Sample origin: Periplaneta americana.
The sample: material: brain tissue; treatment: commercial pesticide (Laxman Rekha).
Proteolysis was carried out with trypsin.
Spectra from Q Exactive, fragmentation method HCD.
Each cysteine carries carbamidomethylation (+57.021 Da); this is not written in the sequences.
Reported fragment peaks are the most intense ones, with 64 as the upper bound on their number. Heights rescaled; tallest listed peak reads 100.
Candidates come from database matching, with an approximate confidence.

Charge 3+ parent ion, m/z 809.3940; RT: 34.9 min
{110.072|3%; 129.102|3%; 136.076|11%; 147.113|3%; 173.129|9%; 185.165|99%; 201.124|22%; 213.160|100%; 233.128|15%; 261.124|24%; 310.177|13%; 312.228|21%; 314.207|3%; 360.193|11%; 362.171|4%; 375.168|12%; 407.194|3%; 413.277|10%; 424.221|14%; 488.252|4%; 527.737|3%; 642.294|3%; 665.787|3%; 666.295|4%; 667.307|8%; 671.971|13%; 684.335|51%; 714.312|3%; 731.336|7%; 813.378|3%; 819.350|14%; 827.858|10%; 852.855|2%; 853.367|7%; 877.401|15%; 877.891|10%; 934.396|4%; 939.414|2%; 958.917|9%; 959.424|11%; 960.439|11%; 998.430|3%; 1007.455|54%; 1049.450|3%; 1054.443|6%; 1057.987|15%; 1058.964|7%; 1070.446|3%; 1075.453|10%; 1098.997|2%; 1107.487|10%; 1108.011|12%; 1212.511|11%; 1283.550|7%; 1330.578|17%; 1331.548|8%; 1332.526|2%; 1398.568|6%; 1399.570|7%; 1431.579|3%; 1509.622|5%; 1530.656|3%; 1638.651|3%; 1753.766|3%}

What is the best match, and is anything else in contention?
VIVTPYVQQDAHDFEPYNYK (confidence 99%)

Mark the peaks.
110.072 Imm-H
129.102 y1-18
136.076 Imm-Y
147.113 y1
173.129 internal VT-28
185.165 a2
201.124 internal VT
213.160 b2
233.128 internal PY-28
261.124 internal PY
310.177 y2
312.228 b3
314.207 internal IVT
360.193 internal PYV
362.171 internal TPY
375.168 internal PYN
407.194 y6^2+
413.277 b4
424.221 y3
488.252 internal PYVQ
642.294 y10^2+
667.307 y5-17
684.335 y5
731.336 internal PYVQQD
813.378 y6
819.350 y13-17^2+
827.858 y13^2+
877.401 y14^2+
958.917 y15^2+
959.424 y15^2+ isotope
960.439 y7
998.430 y16-18^2+
1007.455 y16^2+
1049.450 y17-17^2+
1057.987 y17^2+
1075.453 y8
1098.997 y18-17^2+
1212.511 y9
1283.550 y10
1398.568 y11
1399.570 y11 isotope
1509.622 y12-17
1753.766 y14

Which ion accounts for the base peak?
Identity of m/z 213.160: b2 - the first 2 residues (VI), charge 1+.

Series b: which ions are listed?
b2, b3 and b4.

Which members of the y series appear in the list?
y1, y2, y3, y5, y6, y7, y8, y9, y10, y11, y13, y14, y15, y16 and y17.

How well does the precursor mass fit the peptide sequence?
Computed m/z 809.3936, giving +0.5 ppm error.